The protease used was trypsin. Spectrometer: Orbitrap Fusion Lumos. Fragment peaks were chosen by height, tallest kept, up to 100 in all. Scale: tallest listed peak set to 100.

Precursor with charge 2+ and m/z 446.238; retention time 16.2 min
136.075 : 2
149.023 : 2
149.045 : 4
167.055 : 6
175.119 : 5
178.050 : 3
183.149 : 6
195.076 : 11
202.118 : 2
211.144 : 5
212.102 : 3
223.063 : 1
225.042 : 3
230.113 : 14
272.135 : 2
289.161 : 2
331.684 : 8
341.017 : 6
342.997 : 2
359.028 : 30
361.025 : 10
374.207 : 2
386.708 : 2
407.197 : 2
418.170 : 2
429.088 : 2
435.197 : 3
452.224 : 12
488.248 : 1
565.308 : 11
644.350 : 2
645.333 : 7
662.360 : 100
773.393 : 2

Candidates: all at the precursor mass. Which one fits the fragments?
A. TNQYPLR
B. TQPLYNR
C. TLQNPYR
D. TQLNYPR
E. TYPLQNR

Candidate B: TQPLYNR. How many b and y ions does each candidate match? 1 for A, 7 for B, 1 for C, 4 for D and 2 for E.

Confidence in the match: confident
Annotation:
mz,ion
175.119,y1
289.161,y2
452.224,y3
565.308,y4
662.360,y5
331.684,y5^2
230.113,b2
272.135,y2-17
435.197,y3-17
645.333,y5-17
773.393,y6-17
212.102,b2-18
202.118,a2
183.149,internal PL-28
211.144,internal PL
374.207,internal PLY
488.248,internal PLYN
136.075,imm Y